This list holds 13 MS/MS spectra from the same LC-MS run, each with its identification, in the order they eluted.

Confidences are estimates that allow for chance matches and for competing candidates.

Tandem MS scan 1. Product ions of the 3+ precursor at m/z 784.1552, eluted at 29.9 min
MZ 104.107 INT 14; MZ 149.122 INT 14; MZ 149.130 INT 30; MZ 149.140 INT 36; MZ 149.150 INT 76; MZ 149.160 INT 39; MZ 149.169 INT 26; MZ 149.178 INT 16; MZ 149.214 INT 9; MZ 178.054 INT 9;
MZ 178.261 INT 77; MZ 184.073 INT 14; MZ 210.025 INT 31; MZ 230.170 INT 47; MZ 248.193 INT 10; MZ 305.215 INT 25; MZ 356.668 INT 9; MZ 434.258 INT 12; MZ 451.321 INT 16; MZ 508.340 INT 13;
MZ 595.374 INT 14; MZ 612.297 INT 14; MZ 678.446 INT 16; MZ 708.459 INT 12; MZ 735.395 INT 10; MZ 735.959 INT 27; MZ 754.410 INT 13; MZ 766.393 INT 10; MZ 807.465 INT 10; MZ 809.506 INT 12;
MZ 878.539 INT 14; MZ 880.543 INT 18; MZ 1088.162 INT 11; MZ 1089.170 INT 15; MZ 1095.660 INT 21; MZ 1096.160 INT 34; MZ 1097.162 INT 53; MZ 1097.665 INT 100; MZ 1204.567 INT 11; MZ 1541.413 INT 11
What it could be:
* (tmtpro)-K(tmtpro)AK(tmtpro)DDATLSGK(tmtpro) 0.99
Molecular formula: C79[13C]28H184N18[15N]8O30
Protein's organism: Mus musculus
Measured neutral mass: 2349.444 Da
Annotation: 305.215 = intact tag; 451.321 = y(1); 508.340 = y(2); 595.374 = y(3); 678.446 = b(4)^2; 708.459 = y(4); 735.959 = b(5)^2; 807.465 = y(10)^2; 809.506 = y(5); 878.539 = b(8)^2; 880.543 = y(6)

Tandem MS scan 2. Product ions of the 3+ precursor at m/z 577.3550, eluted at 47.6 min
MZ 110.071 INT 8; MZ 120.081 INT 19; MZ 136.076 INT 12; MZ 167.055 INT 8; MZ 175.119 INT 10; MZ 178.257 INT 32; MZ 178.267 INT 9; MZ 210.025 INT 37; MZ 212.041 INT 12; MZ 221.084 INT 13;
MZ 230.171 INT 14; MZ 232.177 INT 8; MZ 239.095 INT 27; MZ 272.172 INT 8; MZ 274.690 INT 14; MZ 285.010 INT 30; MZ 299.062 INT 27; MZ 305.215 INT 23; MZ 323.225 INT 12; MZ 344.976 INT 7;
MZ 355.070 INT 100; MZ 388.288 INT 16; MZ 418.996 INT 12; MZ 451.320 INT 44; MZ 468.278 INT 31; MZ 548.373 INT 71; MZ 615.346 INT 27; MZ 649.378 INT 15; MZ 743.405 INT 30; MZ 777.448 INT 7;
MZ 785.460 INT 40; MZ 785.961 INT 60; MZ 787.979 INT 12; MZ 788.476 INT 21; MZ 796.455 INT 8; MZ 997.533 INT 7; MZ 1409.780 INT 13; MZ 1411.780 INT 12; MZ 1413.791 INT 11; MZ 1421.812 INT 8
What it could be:
* (tmtpro)-ITNYVVERK(tmtpro) 0.90
Molecular formula: C66[13C]14H134N16[15N]4O21
Protein's organism: Mus musculus
Measured neutral mass: 1729.043 Da
Annotation: 136.076 = immonium Y; 305.215 = intact tag; 451.320 = y(1); 796.455 = b(4)

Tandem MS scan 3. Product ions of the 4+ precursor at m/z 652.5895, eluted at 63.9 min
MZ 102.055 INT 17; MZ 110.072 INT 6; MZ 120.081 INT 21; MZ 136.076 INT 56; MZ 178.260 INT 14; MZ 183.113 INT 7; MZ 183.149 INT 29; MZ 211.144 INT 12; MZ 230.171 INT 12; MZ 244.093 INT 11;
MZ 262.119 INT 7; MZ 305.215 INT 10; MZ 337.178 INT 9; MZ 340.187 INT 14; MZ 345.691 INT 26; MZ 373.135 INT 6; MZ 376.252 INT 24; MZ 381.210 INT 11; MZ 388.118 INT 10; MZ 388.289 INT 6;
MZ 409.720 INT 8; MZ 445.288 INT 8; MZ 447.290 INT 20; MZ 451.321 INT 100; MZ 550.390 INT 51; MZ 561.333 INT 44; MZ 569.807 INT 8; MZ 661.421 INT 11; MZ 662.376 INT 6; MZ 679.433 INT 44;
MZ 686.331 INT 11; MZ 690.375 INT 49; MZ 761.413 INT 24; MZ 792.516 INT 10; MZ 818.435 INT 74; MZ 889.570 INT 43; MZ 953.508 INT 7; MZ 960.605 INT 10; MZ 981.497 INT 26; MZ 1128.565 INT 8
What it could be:
* (tmtpro)-AANEAGYFNEEM(ox)APIEVK(tmtpro) 0.99
Molecular formula: C103[13C]14H181N23[15N]4O37S
Protein's organism: Mus musculus
Measured neutral mass: 2606.329 Da
Annotation: 102.055 = immonium E; 120.081 = immonium F; 136.076 = immonium Y; 183.149 = int PI-28; 211.144 = int PI; 244.093 = int NE; 262.119 = int FN; 305.215 = intact tag; 340.187 = int PIE; 373.135 = int NEE; 376.252 = b(1); 445.288 = y(5)^2; 447.290 = b(2); 451.321 = y(1); 550.390 = y(2); 561.333 = b(3); 661.421 = y(3)-18; 662.376 = a(4); 679.433 = y(3); 690.375 = b(4); 761.413 = b(5); 792.516 = y(4); 818.435 = b(6); 889.570 = y(5); 953.508 = a(7); 960.605 = y(6); 981.497 = b(7); 1128.565 = b(8)

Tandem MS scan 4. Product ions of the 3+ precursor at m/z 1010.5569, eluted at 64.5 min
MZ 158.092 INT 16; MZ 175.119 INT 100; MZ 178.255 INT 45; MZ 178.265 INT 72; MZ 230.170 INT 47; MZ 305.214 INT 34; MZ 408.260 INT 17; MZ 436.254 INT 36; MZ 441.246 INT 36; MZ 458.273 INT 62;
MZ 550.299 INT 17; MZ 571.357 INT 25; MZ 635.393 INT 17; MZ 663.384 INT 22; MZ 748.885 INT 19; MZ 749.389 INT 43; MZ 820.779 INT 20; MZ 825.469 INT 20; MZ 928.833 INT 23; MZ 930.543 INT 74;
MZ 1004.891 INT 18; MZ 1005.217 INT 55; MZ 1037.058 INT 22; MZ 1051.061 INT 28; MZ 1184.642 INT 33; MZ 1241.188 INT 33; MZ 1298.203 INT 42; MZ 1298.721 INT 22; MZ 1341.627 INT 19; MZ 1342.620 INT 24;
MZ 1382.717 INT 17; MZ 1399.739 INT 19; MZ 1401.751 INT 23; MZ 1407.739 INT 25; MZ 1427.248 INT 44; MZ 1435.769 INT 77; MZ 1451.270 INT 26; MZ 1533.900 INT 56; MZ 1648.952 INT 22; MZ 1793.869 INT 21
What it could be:
* (tmtpro)-MNLGVGAYRDDNGK(tmtpro)PYVLPSVR 0.90
Molecular formula: C122[13C]14H219N33[15N]4O38S
Protein's organism: Mus musculus
Measured neutral mass: 3028.649 Da
Annotation: 158.092 = y(1)-17; 175.119 = y(1); 305.214 = intact tag; 408.260 = a(1); 436.254 = b(1); 441.246 = y(4)-17; 458.273 = y(4); 550.299 = b(2); 571.357 = y(5); 635.393 = a(3); 663.384 = b(3); 748.885 = b(11)^2; 930.543 = y(8); 1533.900 = y(11); 1648.952 = y(12)

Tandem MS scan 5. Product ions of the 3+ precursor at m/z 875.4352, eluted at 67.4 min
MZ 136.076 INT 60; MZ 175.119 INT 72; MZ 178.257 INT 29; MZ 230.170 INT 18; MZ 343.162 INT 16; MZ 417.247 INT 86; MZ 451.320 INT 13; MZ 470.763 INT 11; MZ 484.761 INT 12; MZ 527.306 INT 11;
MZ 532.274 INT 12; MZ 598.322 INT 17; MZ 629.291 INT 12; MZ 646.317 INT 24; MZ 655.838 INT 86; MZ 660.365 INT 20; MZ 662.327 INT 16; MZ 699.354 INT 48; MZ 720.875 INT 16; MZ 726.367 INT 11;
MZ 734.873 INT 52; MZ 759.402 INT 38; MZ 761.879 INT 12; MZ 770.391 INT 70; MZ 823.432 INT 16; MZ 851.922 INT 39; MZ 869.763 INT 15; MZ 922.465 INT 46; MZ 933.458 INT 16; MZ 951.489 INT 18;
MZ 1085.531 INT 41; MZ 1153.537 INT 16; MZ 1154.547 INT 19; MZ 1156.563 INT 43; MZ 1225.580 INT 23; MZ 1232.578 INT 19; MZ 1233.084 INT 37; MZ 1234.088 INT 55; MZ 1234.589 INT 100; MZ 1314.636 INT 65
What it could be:
* (tmtpro)-SREYQLNDSAAYYLNDLER 0.99
Molecular formula: C108[13C]7H175N29[15N]2O39
Protein's organism: Mus musculus
Measured neutral mass: 2623.284 Da
Annotation: 136.076 = immonium Y; 175.119 = y(1); 343.162 = int LND; 417.247 = y(3); 484.761 = b(5)^2; 532.274 = y(4); 598.322 = b(7)^2; 629.291 = y(5)-17; 646.317 = y(5); 655.838 = b(8)^2; 660.365 = b(3)-17; 699.354 = b(9)^2; 734.873 = b(10)^2; 759.402 = y(6); 761.879 = b(11)-17^2; 770.391 = b(11)^2; 823.432 = b(4)-17; 851.922 = b(12)^2; 869.763 = precursor-17^3; 922.465 = y(7); 933.458 = b(13)^2; 951.489 = b(5)-17; 1085.531 = y(8); 1156.563 = y(9); 1314.636 = y(11)

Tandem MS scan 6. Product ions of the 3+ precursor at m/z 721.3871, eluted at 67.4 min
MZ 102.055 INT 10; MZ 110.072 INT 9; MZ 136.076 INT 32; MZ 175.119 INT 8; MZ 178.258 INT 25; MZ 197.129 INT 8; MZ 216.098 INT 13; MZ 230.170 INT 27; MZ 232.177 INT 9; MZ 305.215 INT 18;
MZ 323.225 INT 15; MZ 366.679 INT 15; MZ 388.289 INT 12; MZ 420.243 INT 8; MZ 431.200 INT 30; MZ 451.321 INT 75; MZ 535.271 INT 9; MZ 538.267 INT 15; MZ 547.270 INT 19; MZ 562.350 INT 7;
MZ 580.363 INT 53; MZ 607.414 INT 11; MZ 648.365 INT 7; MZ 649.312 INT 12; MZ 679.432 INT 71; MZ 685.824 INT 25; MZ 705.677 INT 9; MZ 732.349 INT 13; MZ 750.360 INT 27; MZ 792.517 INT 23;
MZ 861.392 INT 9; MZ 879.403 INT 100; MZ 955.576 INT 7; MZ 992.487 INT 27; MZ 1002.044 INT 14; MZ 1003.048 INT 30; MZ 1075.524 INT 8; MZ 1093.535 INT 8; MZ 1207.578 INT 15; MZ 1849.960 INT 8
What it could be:
* (tmtpro)-DDGGTEITNYIVEK(tmtpro) 0.99
Molecular formula: C82[13C]14H154N18[15N]4O33
Protein's organism: Mus musculus
Measured neutral mass: 2161.139 Da
Annotation: 102.055 = immonium E; 136.076 = immonium Y; 216.098 = int TN; 305.215 = intact tag; 420.243 = b(1); 451.321 = y(1); 535.271 = b(2); 562.350 = y(2)-18; 580.363 = y(2); 649.312 = b(4); 679.432 = y(3); 732.349 = b(5)-18; 750.360 = b(5); 792.517 = y(4); 861.392 = b(6)-18; 879.403 = b(6); 955.576 = y(5); 992.487 = b(7); 1075.524 = b(8)-18; 1093.535 = b(8); 1207.578 = b(9)

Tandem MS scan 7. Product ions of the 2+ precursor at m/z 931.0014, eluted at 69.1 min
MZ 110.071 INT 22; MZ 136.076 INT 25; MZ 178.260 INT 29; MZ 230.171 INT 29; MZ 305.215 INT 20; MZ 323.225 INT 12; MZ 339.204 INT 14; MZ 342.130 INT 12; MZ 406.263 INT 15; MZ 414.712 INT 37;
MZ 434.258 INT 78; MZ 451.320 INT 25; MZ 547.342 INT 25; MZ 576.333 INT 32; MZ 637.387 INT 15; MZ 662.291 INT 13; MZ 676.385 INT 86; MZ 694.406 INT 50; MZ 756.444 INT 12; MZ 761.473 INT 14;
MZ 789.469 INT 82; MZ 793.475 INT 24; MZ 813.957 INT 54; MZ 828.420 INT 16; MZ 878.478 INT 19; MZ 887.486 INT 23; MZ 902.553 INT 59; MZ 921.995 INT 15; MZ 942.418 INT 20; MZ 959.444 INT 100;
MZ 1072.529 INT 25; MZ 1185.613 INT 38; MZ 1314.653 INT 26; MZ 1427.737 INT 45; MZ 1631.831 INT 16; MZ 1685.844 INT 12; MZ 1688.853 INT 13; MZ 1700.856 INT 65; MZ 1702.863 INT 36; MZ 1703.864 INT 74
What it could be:
* (tmtpro)-EIEIIPLQRDDES 0.99
Molecular formula: C74[13C]7H134N18[15N]2O29
Protein's organism: Mus musculus
Measured neutral mass: 1859.988 Da
Annotation: 305.215 = intact tag; 339.204 = int PLQ; 406.263 = a(1); 434.258 = b(1); 547.342 = b(2); 676.385 = b(3); 756.444 = b(10)^2; 761.473 = a(4); 789.469 = b(4); 813.957 = b(11)^2; 878.478 = b(12)^2; 902.553 = b(5); 921.995 = precursor-18^2; 942.418 = y(8)-17; 959.444 = y(8); 1072.529 = y(9); 1185.613 = y(10); 1314.653 = y(11); 1427.737 = y(12)

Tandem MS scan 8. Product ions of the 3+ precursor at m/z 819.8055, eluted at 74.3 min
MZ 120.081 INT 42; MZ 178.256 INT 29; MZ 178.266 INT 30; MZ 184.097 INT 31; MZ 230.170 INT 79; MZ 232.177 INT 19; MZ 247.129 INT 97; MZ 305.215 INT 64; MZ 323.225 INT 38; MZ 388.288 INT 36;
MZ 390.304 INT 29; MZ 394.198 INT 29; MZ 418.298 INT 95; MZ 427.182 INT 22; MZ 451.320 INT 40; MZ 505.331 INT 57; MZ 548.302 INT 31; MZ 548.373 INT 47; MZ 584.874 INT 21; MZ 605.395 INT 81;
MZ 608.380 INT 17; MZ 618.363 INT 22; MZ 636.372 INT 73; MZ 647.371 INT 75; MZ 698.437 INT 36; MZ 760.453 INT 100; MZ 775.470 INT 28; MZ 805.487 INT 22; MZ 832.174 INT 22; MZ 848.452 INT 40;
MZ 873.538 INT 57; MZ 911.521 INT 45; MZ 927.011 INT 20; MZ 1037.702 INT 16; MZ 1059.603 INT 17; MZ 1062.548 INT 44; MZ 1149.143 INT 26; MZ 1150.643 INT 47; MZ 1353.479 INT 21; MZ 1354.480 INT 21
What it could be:
* (tmtpro)-ISMPDVDLNMK(tmtpro)GPK(tmtpro) 0.99
Molecular formula: C90[13C]21H188N20[15N]6O30S2
Protein's organism: Mus musculus
Measured neutral mass: 2456.395 Da
Annotation: 305.215 = intact tag; 390.304 = a(1); 418.298 = b(1); 427.182 = int PDVD; 451.320 = y(1); 505.331 = b(2); 548.373 = y(2); 584.874 = y(5)^2; 605.395 = y(3); 608.380 = a(3); 618.363 = b(3)-18; 636.372 = b(3); 698.437 = y(7)^2; 805.487 = y(9)^2; 848.452 = b(5); 911.521 = y(11)^2; 927.011 = b(11)^2; 1037.702 = y(4); 1062.548 = b(7)

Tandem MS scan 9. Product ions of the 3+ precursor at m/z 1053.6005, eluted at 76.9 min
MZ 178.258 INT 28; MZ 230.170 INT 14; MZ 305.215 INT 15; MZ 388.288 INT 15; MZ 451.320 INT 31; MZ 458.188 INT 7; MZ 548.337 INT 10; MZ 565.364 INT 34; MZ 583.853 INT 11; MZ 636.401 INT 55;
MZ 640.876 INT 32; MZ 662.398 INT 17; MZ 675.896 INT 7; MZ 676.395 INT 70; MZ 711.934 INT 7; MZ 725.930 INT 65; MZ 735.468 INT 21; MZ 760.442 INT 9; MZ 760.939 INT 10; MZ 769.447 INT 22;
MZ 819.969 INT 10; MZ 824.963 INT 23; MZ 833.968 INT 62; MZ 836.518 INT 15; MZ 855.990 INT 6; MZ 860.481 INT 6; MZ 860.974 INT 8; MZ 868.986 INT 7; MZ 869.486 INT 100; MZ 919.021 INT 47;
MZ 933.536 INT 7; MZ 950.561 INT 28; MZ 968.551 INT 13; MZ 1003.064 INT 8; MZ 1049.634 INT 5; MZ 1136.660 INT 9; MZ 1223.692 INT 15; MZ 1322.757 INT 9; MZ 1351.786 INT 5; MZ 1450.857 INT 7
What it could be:
* (tmtpro)-TK(tmtpro)EQANAVSEAVVSSVNTVANK(tmtpro) 0.99
Molecular formula: C117[13C]21H235N31[15N]6O45
Protein's organism: Mus musculus
Measured neutral mass: 3157.780 Da
Annotation: 305.215 = intact tag; 451.320 = y(1); 548.337 = b(4)^2; 565.364 = y(2); 583.853 = b(5)^2; 636.401 = y(3); 640.876 = b(6)^2; 676.395 = b(7)^2; 725.930 = b(8)^2; 735.468 = y(4); 760.442 = b(9)-18^2; 760.939 = b(9)-17^2; 769.447 = b(9)^2; 824.963 = b(10)-18^2; 833.968 = b(10)^2; 836.518 = y(5); 860.481 = b(11)-18^2; 860.974 = b(11)-17^2; 869.486 = b(11)^2; 919.021 = b(12)^2; 933.536 = y(6)-17; 950.561 = y(6); 968.551 = b(13)^2; 1003.064 = b(14)-18^2; 1049.634 = y(7); 1136.660 = y(8); 1223.692 = y(9); 1322.757 = y(10); 1351.786 = b(7); 1450.857 = b(8)

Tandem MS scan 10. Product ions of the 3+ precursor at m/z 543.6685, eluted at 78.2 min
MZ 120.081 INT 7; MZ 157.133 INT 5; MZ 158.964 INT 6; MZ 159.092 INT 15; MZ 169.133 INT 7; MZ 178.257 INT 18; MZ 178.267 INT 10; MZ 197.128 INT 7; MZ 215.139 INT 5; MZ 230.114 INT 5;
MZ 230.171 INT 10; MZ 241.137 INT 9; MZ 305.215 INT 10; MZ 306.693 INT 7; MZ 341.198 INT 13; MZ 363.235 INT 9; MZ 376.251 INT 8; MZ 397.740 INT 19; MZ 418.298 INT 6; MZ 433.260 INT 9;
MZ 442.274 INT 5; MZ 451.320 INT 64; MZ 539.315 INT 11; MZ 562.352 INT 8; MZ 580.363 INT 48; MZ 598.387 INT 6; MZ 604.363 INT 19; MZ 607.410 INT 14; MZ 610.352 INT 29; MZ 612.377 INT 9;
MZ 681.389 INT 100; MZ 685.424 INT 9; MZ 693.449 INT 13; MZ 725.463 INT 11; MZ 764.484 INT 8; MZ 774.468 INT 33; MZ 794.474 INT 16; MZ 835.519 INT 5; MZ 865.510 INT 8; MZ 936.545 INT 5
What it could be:
* (tmtpro)-AYAALAALEK(tmtpro) 0.99
Molecular formula: C63[13C]14H127N13[15N]4O20
Protein's organism: Mus musculus
Measured neutral mass: 1627.984 Da
Annotation: 305.215 = intact tag; 376.251 = b(1); 451.320 = y(1); 539.315 = b(2); 562.352 = y(2)-18; 580.363 = y(2); 610.352 = b(3); 681.389 = b(4); 693.449 = y(3); 764.484 = y(4); 794.474 = b(5); 835.519 = y(5); 865.510 = b(6); 936.545 = b(7)

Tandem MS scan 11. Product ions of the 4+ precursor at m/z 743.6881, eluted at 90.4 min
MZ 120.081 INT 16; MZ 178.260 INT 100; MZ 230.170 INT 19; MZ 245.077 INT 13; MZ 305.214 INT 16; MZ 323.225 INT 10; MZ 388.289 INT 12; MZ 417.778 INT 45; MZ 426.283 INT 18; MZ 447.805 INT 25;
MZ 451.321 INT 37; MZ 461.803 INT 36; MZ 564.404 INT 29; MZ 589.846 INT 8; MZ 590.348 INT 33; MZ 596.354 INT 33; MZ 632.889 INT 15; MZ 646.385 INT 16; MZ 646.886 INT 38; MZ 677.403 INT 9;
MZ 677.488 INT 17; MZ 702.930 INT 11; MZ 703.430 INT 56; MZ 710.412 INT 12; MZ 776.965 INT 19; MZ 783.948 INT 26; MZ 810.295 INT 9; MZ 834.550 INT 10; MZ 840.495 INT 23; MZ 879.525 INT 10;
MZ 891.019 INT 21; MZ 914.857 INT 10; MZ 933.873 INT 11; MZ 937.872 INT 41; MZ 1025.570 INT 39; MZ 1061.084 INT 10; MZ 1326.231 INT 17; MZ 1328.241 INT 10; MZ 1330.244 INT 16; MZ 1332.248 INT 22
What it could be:
* (tmtpro)-K(tmtpro)NAPC(cam)ILFIDEIDAVGRK(tmtpro) 0.99
Molecular formula: C115[13C]21H226N28[15N]6O36S
Protein's organism: Mus musculus
Measured neutral mass: 2970.723 Da
Annotation: 120.081 = immonium F; 245.077 = int DE; 305.214 = intact tag; 417.778 = y(5)^2; 426.283 = b(2)^2; 451.321 = y(1); 461.803 = b(3)^2; 590.348 = b(5)^2; 596.354 = y(8)^2; 646.886 = b(6)^2; 703.430 = b(7)^2; 710.412 = y(10)^2; 776.965 = b(8)^2; 783.948 = y(11)^2; 834.550 = y(5); 840.495 = y(12)^2; 891.019 = b(10)^2; 1025.570 = y(15)^2; 1061.084 = y(16)^2

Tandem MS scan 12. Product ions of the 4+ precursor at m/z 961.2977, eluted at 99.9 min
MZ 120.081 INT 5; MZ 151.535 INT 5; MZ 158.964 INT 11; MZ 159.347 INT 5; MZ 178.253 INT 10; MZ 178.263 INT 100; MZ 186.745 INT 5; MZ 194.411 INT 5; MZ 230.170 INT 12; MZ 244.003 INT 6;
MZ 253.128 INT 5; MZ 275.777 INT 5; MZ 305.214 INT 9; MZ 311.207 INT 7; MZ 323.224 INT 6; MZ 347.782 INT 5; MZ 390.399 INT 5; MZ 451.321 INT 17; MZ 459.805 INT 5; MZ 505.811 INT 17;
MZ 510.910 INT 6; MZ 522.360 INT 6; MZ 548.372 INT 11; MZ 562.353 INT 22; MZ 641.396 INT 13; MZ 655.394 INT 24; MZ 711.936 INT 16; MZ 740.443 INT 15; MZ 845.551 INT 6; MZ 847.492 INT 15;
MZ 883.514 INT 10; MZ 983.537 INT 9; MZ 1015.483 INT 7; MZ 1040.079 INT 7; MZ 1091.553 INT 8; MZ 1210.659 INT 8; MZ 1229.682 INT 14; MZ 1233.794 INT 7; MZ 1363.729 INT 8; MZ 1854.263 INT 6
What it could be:
* (tmtpro)-K(tmtpro)GSELWLGVDALGLNIYEQNDRLTPK(tmtpro) 0.90
Molecular formula: C155[13C]21H284N38[15N]6O50
Protein's organism: Mus musculus
Measured neutral mass: 3841.162 Da
Annotation: 305.214 = intact tag; 451.321 = y(1); 459.805 = y(5)^2; 505.811 = b(4)^2; 548.372 = y(2); 562.353 = b(5)^2; 655.394 = b(6)^2; 711.936 = b(7)^2; 740.443 = b(8)^2; 847.492 = b(10)^2; 1210.659 = y(19)^2

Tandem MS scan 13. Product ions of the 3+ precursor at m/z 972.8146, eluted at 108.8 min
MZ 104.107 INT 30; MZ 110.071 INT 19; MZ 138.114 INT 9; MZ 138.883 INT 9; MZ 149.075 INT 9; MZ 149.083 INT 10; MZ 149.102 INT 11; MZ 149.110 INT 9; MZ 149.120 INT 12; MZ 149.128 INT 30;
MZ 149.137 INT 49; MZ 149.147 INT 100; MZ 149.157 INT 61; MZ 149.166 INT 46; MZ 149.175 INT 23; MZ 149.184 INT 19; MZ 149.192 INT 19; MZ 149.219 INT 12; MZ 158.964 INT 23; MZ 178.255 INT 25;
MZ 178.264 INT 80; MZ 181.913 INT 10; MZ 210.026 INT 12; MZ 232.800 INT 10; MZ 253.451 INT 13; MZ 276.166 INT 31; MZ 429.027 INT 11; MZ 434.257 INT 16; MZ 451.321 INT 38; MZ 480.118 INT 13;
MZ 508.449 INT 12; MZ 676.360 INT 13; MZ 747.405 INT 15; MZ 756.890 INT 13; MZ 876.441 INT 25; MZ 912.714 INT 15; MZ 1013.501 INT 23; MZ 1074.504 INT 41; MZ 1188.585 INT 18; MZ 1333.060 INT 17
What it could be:
* (tmtpro)-EFYNTDIITEEMLHEAASLETR 0.90
Molecular formula: C121[13C]7H199N29[15N]2O44S
Protein's organism: Mus musculus
Measured neutral mass: 2915.422 Da
Annotation: 110.071 = immonium H; 276.166 = y(2); 434.257 = b(1); 676.360 = y(6); 747.405 = y(7); 876.441 = y(8); 1013.501 = y(9); 1074.504 = b(6)

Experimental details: The sample derives from Mus musculus. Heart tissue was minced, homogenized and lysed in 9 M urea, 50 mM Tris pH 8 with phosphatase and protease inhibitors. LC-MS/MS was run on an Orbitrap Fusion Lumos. The sample: material: heart. The digest was prepared with trypsin. Mass spectrometer: Orbitrap Fusion Lumos. Fragmentation method: HCD.